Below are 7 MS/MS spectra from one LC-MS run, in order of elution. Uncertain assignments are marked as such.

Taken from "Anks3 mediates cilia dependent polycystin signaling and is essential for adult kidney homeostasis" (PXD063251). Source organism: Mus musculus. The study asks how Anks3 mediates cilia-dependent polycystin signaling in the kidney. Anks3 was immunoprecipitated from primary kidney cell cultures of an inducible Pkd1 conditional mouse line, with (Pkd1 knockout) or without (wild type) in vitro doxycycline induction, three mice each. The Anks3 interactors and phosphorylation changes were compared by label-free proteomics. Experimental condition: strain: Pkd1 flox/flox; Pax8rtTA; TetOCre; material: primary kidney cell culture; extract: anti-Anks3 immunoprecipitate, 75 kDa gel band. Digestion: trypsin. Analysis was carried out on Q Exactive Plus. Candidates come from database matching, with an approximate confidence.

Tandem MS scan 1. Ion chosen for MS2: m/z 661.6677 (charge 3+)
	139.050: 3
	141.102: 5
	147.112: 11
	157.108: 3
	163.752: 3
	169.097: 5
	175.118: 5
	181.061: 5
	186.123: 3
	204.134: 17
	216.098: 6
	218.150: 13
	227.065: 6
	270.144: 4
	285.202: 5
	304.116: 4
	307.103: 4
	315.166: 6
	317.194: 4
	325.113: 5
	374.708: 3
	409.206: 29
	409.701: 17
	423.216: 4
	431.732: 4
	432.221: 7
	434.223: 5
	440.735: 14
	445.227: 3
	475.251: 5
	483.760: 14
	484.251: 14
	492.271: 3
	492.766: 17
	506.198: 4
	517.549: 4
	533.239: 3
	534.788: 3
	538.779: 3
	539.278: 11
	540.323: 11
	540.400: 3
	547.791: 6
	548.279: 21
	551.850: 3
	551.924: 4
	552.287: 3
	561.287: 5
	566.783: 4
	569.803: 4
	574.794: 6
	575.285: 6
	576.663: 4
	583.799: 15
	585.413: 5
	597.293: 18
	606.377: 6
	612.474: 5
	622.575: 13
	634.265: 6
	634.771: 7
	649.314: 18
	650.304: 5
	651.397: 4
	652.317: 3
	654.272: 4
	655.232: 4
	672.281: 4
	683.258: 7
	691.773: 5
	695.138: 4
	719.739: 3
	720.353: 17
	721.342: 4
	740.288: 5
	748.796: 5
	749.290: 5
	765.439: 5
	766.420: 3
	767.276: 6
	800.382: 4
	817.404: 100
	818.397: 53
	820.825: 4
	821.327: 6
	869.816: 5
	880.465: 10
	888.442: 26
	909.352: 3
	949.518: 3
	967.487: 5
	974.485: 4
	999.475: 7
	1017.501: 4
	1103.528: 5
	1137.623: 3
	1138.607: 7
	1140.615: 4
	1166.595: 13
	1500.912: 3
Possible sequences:
#1 RKPPTANN(+0.98)SQAPATNSEAK, 60%
#2 RKPPTAN(+0.98)NSQAPATNSEAK, 35%
Interpreted peaks for the leading candidate: 147.112 is y1; 218.150 is y2; 434.223 is y4; 649.314 is y6; 720.353 is y7; 817.404 is y8; 409.206 is y8++; 888.442 is y9; 1103.528 is y11; 285.202 is b2; 651.397 is b6; 765.439 is b7; 880.465 is b8; 440.735 is b8++; 967.487 is b9; 484.251 is b9++; 548.279 is b10++; 1166.595 is b11; 583.799 is b11++; 800.382 is y8-NH3; 999.475 is y10-NH3; 317.194 is b6-H2O++; 374.708 is b7-NH3++; 431.732 is b8-H2O++; 432.221 is b8-NH3++; 475.251 is b9-H2O++; 539.278 is b10-H2O++; 574.794 is b11-H2O++; 575.285 is b11-NH3++; 141.102 is internal-AP-CO; 169.097 is internal-AP; 216.098 is internal-SQ; 270.144 is internal-PTA

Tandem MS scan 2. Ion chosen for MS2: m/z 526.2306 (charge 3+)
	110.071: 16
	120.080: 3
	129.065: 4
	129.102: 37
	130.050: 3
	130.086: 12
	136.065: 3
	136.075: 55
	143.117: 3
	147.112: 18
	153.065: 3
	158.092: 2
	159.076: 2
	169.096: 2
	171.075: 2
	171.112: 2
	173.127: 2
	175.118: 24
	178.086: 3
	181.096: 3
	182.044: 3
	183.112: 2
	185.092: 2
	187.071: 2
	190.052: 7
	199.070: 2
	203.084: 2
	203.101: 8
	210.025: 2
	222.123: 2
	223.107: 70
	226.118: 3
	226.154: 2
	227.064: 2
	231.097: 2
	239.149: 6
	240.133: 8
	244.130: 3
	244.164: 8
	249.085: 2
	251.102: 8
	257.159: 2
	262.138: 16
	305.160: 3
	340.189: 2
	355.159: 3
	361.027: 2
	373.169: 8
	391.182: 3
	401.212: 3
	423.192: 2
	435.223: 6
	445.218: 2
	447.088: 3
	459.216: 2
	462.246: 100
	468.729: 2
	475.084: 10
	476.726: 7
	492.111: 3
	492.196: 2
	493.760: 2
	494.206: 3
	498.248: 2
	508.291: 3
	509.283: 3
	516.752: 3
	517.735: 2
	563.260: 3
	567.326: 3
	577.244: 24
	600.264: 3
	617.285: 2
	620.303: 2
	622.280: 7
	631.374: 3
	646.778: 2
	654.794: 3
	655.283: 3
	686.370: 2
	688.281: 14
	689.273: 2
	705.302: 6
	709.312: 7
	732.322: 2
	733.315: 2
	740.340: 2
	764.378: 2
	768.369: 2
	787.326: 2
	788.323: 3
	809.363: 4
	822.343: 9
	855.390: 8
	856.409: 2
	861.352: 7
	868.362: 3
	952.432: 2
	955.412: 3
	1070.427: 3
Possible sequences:
#1 SYQKN(+0.98)SYQDAEDK, 95%
Modified residues: deamidation on N5; Intensity explained: 44%; Bond coverage: 9 of 12
Interpreted peaks: 147.112 is y1; 262.138 is y2; 391.182 is y3; 577.244 is y5; 705.302 is y6; 868.362 is y7; 1070.427 is y9; 251.102 is b2; 622.280 is b5; 709.312 is b6; 355.159 is b6++; 129.102 is y1-H2O; 130.086 is y1-NH3; 244.130 is y2-H2O; 373.169 is y3-H2O; 688.281 is y6-NH3; 655.283 is y11-NH3++; 223.107 is a2; 459.216 is internal-QKN(+0.98)S; 136.075 is imm(Y)

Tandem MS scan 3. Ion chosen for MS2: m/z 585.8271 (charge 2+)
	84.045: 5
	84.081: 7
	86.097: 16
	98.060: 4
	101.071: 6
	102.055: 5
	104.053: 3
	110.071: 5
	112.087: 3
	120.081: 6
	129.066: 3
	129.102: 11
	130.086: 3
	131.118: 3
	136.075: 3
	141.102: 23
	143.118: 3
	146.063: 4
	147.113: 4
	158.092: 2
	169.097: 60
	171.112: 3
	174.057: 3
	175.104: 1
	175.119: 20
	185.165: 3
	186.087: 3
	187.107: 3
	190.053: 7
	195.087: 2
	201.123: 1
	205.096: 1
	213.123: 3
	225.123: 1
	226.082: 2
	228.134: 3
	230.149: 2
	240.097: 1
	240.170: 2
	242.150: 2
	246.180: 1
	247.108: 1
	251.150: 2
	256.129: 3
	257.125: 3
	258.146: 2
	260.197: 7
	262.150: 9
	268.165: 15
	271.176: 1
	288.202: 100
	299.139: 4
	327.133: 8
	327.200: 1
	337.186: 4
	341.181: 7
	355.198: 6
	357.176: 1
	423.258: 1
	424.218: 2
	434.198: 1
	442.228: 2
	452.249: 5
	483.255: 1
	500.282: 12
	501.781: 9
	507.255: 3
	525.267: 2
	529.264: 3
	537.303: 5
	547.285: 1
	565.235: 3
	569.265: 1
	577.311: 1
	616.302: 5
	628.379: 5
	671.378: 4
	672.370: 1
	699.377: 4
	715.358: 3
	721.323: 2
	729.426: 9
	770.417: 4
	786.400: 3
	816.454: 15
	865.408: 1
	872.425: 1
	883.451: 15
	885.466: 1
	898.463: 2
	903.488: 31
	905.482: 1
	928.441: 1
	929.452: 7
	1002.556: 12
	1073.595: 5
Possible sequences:
#1 PAVSSTKPDIR, 99%
Modified residues: none; Intensity explained: 69%; Bond coverage: 9 of 10
Interpreted peaks: 175.119 is y1; 288.202 is y2; 500.282 is y4; 628.379 is y5; 729.426 is y6; 816.454 is y7; 903.488 is y8; 452.249 is y8++; 1002.556 is y9; 501.781 is y9++; 1073.595 is y10; 537.303 is y10++; 169.097 is b2; 268.165 is b3; 355.198 is b4; 442.228 is b5; 671.378 is b7; 883.451 is b9; 158.092 is y1-NH3; 271.176 is y2-NH3; 483.255 is y4-NH3; 337.186 is b4-H2O; 424.218 is b5-H2O; 525.267 is b6-H2O; 141.102 is a2; 240.170 is a3; 327.200 is a4; 577.311 is precursor-NH3++; 143.118 is internal-AV-CO; 171.112 is internal-AV; 187.107 is internal-VS; 230.149 is internal-TK; 258.146 is internal-AVS; 341.181 is internal-KPD; 84.081 is imm(K-NH3); 86.097 is imm(L/I); 112.087 is imm(R-NH3)

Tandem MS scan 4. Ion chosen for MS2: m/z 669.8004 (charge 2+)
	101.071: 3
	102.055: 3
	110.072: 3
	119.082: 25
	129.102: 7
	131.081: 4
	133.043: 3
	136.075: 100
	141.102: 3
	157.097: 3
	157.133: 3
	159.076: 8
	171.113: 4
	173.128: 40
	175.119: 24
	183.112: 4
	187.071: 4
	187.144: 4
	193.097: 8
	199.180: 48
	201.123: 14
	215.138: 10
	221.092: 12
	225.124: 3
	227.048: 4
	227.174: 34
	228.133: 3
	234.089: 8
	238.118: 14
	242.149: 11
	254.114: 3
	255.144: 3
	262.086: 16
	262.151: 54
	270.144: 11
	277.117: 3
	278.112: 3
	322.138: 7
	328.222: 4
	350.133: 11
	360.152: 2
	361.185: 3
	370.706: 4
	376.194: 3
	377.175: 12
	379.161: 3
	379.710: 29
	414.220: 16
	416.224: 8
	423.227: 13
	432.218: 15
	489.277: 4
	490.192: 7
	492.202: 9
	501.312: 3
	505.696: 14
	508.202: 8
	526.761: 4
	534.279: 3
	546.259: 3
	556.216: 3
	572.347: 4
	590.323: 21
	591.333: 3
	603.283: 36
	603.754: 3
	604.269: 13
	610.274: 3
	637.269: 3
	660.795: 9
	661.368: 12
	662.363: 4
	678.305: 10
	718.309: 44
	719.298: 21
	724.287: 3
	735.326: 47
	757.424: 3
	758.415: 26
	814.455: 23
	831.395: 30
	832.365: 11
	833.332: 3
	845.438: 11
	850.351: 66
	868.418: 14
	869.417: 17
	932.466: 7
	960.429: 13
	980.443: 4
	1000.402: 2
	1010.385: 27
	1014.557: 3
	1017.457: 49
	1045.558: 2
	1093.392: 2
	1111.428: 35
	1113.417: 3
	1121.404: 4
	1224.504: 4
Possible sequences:
#1 TGYGEIN(+0.98)GNAGER, 98%
Modified residues: deamidation on N7; Intensity explained: 30%; Bond coverage: 10 of 12
Interpreted peaks: 175.119 is y1; 361.185 is y3; 432.218 is y4; 546.259 is y5; 603.283 is y6; 718.309 is y7; 831.395 is y8; 960.429 is y9; 1017.457 is y10; 159.076 is b2; 322.138 is b3; 379.161 is b4; 508.202 is b5; 610.274 is y12-H2O++; 490.192 is b5-H2O; 131.081 is a2; 660.795 is precursor-H2O++; 278.112 is internal-GYG; 350.133 is internal-YGE; 102.055 is imm(E); 136.075 is imm(Y)

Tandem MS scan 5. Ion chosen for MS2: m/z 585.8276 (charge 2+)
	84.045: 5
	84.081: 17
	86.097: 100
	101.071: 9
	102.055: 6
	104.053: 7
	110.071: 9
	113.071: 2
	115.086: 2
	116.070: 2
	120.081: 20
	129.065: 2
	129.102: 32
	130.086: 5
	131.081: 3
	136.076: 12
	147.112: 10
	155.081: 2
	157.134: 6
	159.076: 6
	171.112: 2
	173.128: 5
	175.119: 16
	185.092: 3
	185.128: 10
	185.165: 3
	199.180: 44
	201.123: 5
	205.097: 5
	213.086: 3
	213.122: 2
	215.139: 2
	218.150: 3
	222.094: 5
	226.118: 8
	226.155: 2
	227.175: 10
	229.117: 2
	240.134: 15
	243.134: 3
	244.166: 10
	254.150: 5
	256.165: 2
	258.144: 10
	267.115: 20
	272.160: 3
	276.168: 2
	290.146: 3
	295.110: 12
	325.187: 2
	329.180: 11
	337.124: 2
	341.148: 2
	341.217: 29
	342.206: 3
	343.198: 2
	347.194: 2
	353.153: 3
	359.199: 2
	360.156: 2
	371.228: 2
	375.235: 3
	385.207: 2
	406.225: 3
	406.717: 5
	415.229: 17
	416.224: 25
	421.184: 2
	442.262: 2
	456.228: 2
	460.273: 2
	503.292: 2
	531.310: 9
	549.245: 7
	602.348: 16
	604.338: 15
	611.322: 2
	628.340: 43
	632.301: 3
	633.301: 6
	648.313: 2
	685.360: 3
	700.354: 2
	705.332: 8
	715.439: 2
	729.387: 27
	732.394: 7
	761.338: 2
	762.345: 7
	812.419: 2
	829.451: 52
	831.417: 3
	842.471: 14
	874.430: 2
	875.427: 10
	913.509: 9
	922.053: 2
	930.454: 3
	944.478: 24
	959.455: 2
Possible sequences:
#1 LIDPQTQVTR, 90%
Modified residues: none; Intensity explained: 37%; Bond coverage: 8 of 9
Interpreted peaks: 175.119 is y1; 276.168 is y2; 375.235 is y3; 503.292 is y4; 604.338 is y5; 732.394 is y6; 829.451 is y7; 415.229 is y7++; 944.478 is y8; 227.175 is b2; 342.206 is b3; 812.419 is y7-NH3; 406.225 is y7-H2O++; 406.717 is y7-NH3++; 199.180 is a2; 329.180 is internal-TQV; 341.148 is internal-DPQ; 84.045 is imm(Q-NH3); 86.097 is imm(L/I); 101.071 is imm(Q)

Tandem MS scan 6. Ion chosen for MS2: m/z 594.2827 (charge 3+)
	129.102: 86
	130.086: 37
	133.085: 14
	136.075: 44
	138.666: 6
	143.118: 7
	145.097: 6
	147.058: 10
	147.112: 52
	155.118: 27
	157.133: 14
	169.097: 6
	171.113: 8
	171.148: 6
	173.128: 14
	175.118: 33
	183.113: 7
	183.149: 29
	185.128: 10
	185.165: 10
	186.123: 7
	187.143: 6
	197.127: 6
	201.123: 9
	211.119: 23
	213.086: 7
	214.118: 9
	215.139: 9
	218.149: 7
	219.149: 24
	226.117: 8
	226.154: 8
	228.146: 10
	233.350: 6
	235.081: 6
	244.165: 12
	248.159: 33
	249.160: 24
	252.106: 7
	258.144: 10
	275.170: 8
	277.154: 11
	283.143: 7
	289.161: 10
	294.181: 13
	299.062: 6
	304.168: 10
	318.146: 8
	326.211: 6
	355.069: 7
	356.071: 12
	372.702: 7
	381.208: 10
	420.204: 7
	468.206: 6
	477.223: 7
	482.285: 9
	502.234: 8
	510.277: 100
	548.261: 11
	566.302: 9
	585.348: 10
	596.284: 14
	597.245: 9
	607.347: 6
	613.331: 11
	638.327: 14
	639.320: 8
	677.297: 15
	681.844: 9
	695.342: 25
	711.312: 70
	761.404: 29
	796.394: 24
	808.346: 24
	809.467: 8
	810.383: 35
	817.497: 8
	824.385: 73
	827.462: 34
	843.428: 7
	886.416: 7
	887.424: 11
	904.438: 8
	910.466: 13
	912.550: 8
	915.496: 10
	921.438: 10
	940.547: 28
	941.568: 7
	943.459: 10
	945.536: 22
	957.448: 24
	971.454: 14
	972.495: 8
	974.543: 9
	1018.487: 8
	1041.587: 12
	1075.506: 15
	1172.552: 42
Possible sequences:
#1 ARPPSEGEFVDC(+71.04)FQK, 75%
Interpreted peaks: 147.112 is y1; 275.170 is y2; 596.284 is y4; 711.312 is y5; 810.383 is y6; 957.448 is y7; 228.146 is b2; 638.327 is b6; 695.342 is b7; 824.385 is b8; 971.454 is b9; 129.102 is y1-H2O; 130.086 is y1-NH3; 258.144 is y2-NH3; 211.119 is b2-NH3; 477.223 is b9-H2O++; 796.394 is a8; 943.459 is a9; 468.206 is internal-PPSEG

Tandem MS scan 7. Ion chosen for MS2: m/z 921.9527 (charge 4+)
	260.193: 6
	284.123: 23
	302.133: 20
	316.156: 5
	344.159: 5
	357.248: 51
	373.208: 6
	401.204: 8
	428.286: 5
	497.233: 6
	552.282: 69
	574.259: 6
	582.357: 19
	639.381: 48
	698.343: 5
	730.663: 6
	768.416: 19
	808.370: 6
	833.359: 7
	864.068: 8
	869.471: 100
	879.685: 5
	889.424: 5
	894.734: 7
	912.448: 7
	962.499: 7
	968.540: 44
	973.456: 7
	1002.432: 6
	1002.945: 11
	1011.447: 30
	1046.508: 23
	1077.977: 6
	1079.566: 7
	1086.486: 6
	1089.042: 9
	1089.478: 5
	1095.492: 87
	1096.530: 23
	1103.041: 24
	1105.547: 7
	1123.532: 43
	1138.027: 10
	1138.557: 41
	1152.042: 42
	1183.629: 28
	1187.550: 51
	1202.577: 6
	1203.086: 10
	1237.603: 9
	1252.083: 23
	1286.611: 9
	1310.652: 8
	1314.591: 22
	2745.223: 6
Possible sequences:
#1 SLDGAAAAESTDRS(+79.97)PRPTSAPAIAQSQVTEGPGAPIK, 60%
#2 SLDGAAAAES(+79.97)TDRSPRPTSAPAIAQSQVTEGPGAPIK, 10%
Interpreted peaks for the leading candidate: 260.193 is y2; 357.248 is y3; 428.286 is y4; 582.357 is y6; 639.381 is y7; 768.416 is y8; 869.471 is y9; 968.540 is y10; 1183.629 is y12; 1089.478 is b12; 833.359 is b16++; 1011.447 is b20++; 1095.492 is b22++; 730.663 is b22+++; 1152.042 is b23++; 1187.550 is b24++; 1079.566 is y11-NH3; 497.233 is b6-H2O; 1314.591 is b14-H3PO4; 1002.432 is b20-H2O++; 1002.945 is b20-NH3++; 1046.508 is b22-H3PO4++; 1103.041 is b23-H3PO4++; 1138.557 is b24-H3PO4++; 284.123 is internal-EGP